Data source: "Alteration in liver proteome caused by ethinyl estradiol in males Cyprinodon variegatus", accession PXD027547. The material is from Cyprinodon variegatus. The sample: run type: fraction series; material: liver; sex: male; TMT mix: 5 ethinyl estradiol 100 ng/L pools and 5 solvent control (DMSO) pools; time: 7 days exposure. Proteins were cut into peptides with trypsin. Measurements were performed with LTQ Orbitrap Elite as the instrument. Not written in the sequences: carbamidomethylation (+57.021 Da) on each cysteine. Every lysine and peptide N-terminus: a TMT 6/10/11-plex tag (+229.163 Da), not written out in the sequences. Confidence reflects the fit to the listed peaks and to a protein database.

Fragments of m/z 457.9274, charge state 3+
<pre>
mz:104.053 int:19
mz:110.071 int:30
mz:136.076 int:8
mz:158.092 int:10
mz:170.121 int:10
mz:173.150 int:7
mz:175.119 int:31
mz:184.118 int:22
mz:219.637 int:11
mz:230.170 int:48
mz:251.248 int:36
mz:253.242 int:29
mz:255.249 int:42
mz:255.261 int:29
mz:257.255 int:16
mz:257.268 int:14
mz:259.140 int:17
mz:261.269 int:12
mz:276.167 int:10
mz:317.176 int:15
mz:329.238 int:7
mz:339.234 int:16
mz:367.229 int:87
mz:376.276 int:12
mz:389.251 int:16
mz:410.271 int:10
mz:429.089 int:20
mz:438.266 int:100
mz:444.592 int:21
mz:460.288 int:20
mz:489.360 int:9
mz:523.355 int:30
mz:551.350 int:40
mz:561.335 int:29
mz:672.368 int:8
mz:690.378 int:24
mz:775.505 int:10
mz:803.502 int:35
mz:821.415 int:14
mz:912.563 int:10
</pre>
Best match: HALMETALTR (secure, 99%)
Elemental formula: C56[13C]4H103N16[15N]O17S; Share of listed intensity explained: 63%; Bonds covered: 9 of 9; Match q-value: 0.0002
Fragment annotation: 175.12 -> y1, 276.17 -> y2, 389.25 -> y3, 460.29 -> y4, 561.34 -> y5, 690.38 -> y6, 821.42 -> y7, 367.23 -> b1, 184.12 -> b1 2+, 438.27 -> b2, 219.64 -> b2 2+, 551.35 -> b3, 158.09 -> y1-NH3, 259.14 -> y2-NH3, 672.37 -> y6-H2O, 339.23 -> a1, 410.27 -> a2, 523.36 -> a3, 104.05 -> immonium M, 110.07 -> immonium H, 230.17 -> tag ion